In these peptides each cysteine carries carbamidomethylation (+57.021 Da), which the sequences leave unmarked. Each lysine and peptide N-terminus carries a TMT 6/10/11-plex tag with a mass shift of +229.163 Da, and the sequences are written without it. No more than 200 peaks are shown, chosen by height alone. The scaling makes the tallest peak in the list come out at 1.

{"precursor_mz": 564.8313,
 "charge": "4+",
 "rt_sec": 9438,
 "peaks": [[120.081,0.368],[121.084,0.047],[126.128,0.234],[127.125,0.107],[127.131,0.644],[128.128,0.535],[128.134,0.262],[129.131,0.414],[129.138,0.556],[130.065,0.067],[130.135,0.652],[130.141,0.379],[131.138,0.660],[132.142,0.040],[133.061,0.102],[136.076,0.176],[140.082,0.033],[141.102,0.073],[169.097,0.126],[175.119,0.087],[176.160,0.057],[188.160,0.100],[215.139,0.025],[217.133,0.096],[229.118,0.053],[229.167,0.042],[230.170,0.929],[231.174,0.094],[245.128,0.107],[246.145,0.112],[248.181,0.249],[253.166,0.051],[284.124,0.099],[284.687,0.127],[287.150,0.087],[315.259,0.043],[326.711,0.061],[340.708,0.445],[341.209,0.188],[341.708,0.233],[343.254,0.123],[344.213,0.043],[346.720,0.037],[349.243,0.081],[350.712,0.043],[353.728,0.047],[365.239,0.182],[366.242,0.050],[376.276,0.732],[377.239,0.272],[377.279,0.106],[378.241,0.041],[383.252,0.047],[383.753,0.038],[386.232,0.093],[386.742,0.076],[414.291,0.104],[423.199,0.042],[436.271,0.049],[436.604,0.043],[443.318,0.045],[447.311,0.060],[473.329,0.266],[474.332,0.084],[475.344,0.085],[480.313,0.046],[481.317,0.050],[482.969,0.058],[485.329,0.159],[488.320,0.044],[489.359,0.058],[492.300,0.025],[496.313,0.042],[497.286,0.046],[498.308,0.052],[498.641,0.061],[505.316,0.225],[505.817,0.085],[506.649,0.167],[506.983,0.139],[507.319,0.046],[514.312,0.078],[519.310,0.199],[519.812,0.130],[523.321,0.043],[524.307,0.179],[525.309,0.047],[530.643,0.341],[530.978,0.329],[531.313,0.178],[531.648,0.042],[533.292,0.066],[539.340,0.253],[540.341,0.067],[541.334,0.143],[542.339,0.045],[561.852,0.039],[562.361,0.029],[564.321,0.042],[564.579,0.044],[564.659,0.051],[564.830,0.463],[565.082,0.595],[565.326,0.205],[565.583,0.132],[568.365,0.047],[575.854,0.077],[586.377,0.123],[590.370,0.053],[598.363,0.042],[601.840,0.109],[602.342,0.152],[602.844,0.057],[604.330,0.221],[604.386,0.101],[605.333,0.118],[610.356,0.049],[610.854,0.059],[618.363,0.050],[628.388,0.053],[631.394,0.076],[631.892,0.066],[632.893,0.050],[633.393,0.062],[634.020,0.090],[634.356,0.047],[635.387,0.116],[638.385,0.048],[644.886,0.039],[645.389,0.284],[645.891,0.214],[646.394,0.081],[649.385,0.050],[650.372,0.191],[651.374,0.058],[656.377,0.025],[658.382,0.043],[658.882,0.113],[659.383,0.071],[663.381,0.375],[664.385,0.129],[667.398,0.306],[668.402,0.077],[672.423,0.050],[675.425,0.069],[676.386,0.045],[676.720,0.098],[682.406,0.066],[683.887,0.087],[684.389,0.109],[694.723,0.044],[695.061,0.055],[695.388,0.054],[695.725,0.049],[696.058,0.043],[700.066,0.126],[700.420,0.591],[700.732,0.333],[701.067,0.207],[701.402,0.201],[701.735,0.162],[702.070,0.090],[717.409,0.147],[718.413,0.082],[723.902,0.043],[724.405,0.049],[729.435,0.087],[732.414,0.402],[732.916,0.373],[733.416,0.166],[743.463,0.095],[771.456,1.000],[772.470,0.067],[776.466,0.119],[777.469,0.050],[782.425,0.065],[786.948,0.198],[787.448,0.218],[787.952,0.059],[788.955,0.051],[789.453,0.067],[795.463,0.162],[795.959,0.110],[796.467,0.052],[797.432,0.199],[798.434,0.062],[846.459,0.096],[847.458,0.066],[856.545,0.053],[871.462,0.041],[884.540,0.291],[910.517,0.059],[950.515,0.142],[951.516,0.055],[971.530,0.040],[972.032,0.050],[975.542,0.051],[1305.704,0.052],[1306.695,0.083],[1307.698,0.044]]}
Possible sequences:
#1 FFRIPFIRPADQYK | 0.99
PTMs: only the fixed ones
Chemical formula: C104[13C]8H168N24[15N]2O23
Mass error: -1.1 ppm
Organism: Homo sapiens
Ion assignments: 376.276: y1 | 539.340: y2 | 667.398: y3 | 782.425: y4 | 950.515: y6 | 610.356: y8^2+ | 683.887: y9^2+ | 732.414: y10^2+ | 377.239: b1 | 524.307: b2 | 340.708: b3^2+ | 519.310: b6^2+ | 575.854: b7^2+ | 436.271: b8^3+ | 492.300: b10^3+ | 795.463: b11^2+ | 530.643: b11^3+ | 649.385: y3-H2O | 650.372: y3-NH3 | 601.840: y8-NH3^2+ | 723.902: y10-NH3^2+ | 663.381: b3-NH3 | 776.466: b4-NH3 | 645.389: b8-NH3^2+ | 729.435: b10-NH3^2+ | 786.948: b11-NH3^2+ | 349.243: a1 | 496.313: a2 | 564.830: p^4+ | 284.124: int PAD | 514.312: int FRIP | 682.406: int PFIRPA | 120.081: imm(F) | 136.076: imm(Y) | 230.170: tag ion | 126.128: reporter | 127.125: reporter | 127.131: reporter | 128.128: reporter | 128.134: reporter | 129.131: reporter | 129.138: reporter | 130.135: reporter | 130.141: reporter | 131.138: reporter | 121.084: imm(F) 13C | 132.142: reporter 13C | 231.174: tag ion 13C | 341.209: b3^2+ 13C | 377.279: y1 13C | 378.241: b1 13C | 436.604: b8^3+ 13C | 519.812: b6^2+ 13C | 525.309: b2 13C | 530.978: b11^3+ 13C | 531.313: b11^3+ 13C2 | 531.648: b11^3+ 13C3 | 540.341: y2 13C | 565.082: p^4+ 13C | 602.342: y8-NH3^2+ 13C | 602.844: y8-NH3^2+ 13C2 | 610.854: y8^2+ 13C | 645.891: b8-NH3^2+ 13C | 646.394: b8-NH3^2+ 13C2 | 651.374: y3-NH3 13C | 664.385: b3-NH3 13C | 668.402: y3 13C | 684.389: y9^2+ 13C | 724.405: y10-NH3^2+ 13C | 732.916: y10^2+ 13C | 733.416: y10^2+ 13C2 | 777.469: b4-NH3 13C | 787.448: b11-NH3^2+ 13C | 787.952: b11-NH3^2+ 13C2 | 795.959: b11^2+ 13C | 796.467: b11^2+ 13C2 | 951.516: y6 13C

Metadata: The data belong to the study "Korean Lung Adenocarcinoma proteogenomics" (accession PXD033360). Material from Homo sapiens was analysed. The sample: material: lung tissue; clinical group: never-smoker lung adenocarcinoma without EGFR or ALK alteration; extract: tryptic peptides, high-pH reversed-phase fraction, global proteome; fraction: 12. Enzyme used for proteolysis: trypsin. Spectra were recorded on Q Exactive using HCD fragmentation.